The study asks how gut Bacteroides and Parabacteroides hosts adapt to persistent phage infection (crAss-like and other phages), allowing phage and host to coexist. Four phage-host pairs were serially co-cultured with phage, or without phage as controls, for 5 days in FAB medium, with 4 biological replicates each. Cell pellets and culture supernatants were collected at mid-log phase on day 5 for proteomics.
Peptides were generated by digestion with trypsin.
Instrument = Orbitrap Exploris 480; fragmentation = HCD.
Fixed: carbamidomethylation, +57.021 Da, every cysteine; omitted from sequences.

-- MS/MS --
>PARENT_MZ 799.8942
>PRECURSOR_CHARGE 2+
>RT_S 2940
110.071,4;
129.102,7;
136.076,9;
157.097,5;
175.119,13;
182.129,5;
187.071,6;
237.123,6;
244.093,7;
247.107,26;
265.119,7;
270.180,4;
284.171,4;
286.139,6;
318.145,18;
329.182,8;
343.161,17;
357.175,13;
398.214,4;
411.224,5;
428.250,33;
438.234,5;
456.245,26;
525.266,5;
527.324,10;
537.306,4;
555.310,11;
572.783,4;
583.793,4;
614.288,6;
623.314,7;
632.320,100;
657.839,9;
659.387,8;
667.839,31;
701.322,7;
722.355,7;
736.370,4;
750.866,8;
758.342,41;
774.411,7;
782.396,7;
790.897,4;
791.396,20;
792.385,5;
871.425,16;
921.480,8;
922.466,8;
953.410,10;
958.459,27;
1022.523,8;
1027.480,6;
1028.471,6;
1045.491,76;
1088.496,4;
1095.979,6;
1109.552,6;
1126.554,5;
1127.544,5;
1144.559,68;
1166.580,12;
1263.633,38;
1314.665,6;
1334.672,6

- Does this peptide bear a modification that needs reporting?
  No, there is none to report.

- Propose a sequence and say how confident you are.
  YTAPGSTFDENLKR
Posterior probability: 99%

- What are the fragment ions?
  136.076 is immonium Y | 175.119 is y_1+ | 237.123 is a_2+ | 247.107 is b_2-H2O+ | 265.119 is b_2+ | 318.145 is b_3-H2O+ | 343.161 is int. PGST | 357.175 is int. ENL | 583.793 is y_10++ | 623.314 is y_11-H2O++ | 632.320 is y_11++ | 659.387 is y_5+ | 667.839 is y_12++ | 774.411 is y_6+ | 921.480 is y_7+ | 1022.523 is y_8+ | 1109.552 is y_9+ | 1166.580 is y_10+ | 1263.633 is y_11+ | 1334.672 is y_12+

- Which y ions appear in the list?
  y1, y5, y6, y7, y8, y9, y10, y11 and y12.